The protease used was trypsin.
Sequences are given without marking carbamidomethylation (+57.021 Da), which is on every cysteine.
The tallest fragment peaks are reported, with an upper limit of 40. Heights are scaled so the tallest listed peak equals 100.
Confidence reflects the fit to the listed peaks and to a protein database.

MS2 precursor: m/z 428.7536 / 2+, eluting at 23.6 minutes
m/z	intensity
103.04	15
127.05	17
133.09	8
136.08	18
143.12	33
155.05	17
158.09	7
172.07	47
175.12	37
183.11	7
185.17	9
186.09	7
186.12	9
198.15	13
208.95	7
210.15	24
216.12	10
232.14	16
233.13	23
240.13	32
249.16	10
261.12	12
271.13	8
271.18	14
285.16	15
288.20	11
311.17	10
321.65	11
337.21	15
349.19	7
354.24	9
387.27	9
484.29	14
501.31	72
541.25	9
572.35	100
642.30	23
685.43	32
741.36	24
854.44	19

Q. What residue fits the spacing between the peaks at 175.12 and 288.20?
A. They sit 113.08 apart, and that matches leucine or isoleucine (L/I) (residue mass 113.08).

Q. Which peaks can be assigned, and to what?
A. 155.05 (b2-NH3), 158.09 (y1-NH3), 172.07 (b2), 175.12 (y1), 186.09 (AN internal), 271.18 (y2-NH3), 285.16 (b3), 288.20 (y2), 387.27 (y3), 484.29 (y4-NH3), 501.31 (y4), 572.35 (y5), 685.43 (y6)

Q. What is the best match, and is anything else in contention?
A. GNLANVLR (near certain, 99%)

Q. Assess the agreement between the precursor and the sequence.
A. Calculation gives m/z 428.7536, hence an error of 0.0 ppm.